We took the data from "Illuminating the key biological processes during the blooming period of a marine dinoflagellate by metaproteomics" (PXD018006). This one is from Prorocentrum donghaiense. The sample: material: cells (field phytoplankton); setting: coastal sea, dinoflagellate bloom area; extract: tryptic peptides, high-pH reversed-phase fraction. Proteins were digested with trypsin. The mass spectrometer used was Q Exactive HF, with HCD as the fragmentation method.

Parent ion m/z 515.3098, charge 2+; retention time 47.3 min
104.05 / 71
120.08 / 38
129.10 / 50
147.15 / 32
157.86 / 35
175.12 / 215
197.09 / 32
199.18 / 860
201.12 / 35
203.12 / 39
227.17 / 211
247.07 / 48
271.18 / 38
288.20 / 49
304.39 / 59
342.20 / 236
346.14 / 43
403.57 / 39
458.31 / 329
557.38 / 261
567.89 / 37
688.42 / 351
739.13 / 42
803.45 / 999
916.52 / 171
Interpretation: LLDMVGLIR (confidence 99%)
Formula: C46H84N12O12S | Calculated monoisotopic mass: 1028.6052 Da | Error: -0.2 ppm | Share of listed intensity explained: 90% | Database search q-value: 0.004 | Precursor neutral mass: 1028.605 Da | Specificity: one end was not made by the enzyme | Stretches of unproven order: G6-L7
Identified fragments: 104.05 imm. M, 175.12 y1, 199.18 a2, 227.17 b2, 247.07 int DM, 271.18 y2-17, 288.20 y2, 342.20 b3, 346.14 int DMV, 458.31 y4, 557.38 y5, 688.42 y6, 803.45 y7, 916.52 y8